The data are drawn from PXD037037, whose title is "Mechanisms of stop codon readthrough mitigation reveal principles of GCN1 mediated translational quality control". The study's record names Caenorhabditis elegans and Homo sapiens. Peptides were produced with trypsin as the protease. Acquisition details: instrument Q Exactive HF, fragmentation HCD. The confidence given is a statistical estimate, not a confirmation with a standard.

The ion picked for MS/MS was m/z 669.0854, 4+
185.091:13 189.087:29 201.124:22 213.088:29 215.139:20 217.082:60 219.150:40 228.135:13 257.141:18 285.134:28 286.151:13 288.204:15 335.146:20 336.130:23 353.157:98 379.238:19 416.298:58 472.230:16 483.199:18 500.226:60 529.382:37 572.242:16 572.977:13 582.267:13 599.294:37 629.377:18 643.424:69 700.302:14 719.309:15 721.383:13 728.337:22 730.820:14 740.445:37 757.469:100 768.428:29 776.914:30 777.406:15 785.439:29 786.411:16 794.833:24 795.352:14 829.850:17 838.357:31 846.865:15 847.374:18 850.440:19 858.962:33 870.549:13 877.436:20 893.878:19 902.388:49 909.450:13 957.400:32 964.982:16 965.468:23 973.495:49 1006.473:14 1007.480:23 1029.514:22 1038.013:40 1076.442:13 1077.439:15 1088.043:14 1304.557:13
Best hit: TNHFVEGGDFGNREDQINNLLRK
Match confidence: confident, 99%
Mods: none | Molecular formula: C114H177N37O38 | Theoretical neutral mass: 2672.3055 Da | Error: +2.6 ppm | Share of listed intensity explained: 64% | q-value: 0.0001 | From protein: Large ribosomal subunit protein uL30 (rpl-7, O01802) | Taxon: Caenorhabditis elegans | Order not shown by the fragments: T1-H3, G7-D9, F10-D15, L21-K23
Fragment matches: 416.298 -> y3 | 529.382 -> y4 | 643.424 -> y5 | 757.469 -> y6 | 379.238 -> y6++ | 870.549 -> y7 | 858.962 -> y14++ | 572.977 -> y14+++ | 973.495 -> y17++ | 1038.013 -> y18++ | 353.157 -> b3 | 500.226 -> b4 | 599.294 -> b5 | 728.337 -> b6 | 957.400 -> b9 | 838.357 -> b15++ | 902.388 -> b16++ | 740.445 -> y6-NH3 | 776.914 -> y13-NH3++ | 850.440 -> y14-NH3++ | 964.982 -> y17-NH3++ | 1029.514 -> y18-NH3++ | 335.146 -> b3-H2O | 336.130 -> b3-NH3 | 483.199 -> b4-NH3 | 582.267 -> b5-NH3 | 572.242 -> b11-H2O++ | 829.850 -> b15-NH3++ | 893.878 -> b16-NH3++ | 472.230 -> a4 | 228.135 -> IN internal | 257.141 -> HF-CO internal | 285.134 -> HF internal | 286.151 -> RE internal